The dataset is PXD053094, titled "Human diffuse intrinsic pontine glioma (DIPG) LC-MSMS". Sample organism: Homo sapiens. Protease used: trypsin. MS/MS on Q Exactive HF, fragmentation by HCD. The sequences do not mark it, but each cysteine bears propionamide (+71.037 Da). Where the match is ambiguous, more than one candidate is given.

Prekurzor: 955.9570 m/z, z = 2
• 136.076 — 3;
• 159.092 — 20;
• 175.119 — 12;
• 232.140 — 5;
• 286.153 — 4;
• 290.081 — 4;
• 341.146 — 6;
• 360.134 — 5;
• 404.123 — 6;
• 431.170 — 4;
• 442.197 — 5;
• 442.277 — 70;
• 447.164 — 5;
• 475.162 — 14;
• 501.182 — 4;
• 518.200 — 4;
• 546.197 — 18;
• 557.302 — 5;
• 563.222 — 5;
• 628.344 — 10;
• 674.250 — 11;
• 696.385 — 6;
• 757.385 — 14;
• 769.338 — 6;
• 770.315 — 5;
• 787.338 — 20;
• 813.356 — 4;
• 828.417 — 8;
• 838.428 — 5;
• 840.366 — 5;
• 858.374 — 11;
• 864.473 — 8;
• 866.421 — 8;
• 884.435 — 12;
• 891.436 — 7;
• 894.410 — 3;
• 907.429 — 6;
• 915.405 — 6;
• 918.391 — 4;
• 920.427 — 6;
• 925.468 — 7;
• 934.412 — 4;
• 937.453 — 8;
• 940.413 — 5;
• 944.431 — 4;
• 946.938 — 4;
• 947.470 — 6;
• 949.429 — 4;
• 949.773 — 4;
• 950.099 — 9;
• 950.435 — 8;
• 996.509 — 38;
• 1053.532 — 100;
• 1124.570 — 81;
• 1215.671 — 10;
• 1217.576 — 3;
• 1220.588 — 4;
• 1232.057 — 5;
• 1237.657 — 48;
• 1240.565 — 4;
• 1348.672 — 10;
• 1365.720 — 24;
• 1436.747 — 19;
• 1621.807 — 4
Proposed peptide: DCGGAAQLAGPAAEADPLGR (confident)
Chemical formula: C78H127N25O29S; Precursor error: +2.2 ppm; Bond coverage: 15 of 19; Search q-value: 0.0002; Taxon: Homo sapiens; Observed mass: 1909.899 Da
Fragment assignments:
* 1053.532 = y11
* 1124.570 = y12
* 442.277 = y4
* 1237.657 = y13
* 996.509 = y10
* 1365.720 = y14
* 787.338 = b8
* 1436.747 = y15
* 546.197 = b6
* 475.162 = b5
* 757.385 = y7
* 175.119 = y1
* 674.250 = b7
* 858.374 = b9
* 628.344 = y6
* 1348.672 = y14-NH3
* 828.417 = y8
* 769.338 = b8-H2O
* 404.123 = b4
* 915.405 = b10
* 840.366 = b9-H2O
* 770.315 = b8-NH3
* 447.164 = a5
* 557.302 = y5
* 360.134 = internal CGGA
* 232.140 = y2
* 290.081 = b2
* 1621.807 = y18
* 946.938 = precursor-H2O(2+)
* 518.200 = a6